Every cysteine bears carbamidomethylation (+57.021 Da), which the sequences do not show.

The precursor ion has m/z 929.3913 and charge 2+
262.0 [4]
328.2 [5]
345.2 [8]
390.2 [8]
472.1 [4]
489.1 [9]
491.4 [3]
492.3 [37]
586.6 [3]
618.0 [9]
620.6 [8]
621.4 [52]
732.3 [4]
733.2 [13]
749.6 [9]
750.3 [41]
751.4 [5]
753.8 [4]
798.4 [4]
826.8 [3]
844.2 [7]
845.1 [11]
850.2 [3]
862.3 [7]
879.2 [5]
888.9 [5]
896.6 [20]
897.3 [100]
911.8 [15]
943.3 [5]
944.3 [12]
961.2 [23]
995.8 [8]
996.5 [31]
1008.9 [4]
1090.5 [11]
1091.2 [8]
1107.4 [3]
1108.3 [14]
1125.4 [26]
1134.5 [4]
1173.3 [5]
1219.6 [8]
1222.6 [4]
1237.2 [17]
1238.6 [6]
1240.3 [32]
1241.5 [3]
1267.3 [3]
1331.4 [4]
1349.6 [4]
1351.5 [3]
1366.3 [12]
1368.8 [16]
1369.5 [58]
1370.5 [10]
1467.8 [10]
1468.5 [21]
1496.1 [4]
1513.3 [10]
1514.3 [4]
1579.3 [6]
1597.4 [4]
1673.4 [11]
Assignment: EMCTVEEPNEEFTSR
Confidence: 98%
Formula: C75H116N20O31S2
Calculated mass: 1856.7557 Da
Precursor mass error: +6.7 ppm
Intensity explained: 23%
Bond coverage: 4 of 14
From protein: Circadian locomoter output cycles protein kaput (CLOCK, O15516)
Location: 265-279
Order taken from the database: E1-V5, P8-N9, E10-R15
Peak labels: 621.4 b5, 750.3 b6, 492.3 y4-H2O, 1108.3 y9, 1090.5 b9, 1219.6 b10 or y10-H2O, 345.2 y3-H2O, 879.2 b7, 1331.4 b11-NH3, 732.3 b6-H2O

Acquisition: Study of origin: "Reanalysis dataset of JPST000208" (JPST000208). The specimen is from Homo sapiens. Experimental condition: material: cultured cells; health: colorectal cancer; mixed cell lines: SW480 (non-metastatic) and SW620 (metastatic). Digestion: trypsin. Run on LTQ Orbitrap Velos. Fragment masses are of low resolution, good to about 0.5 m/z.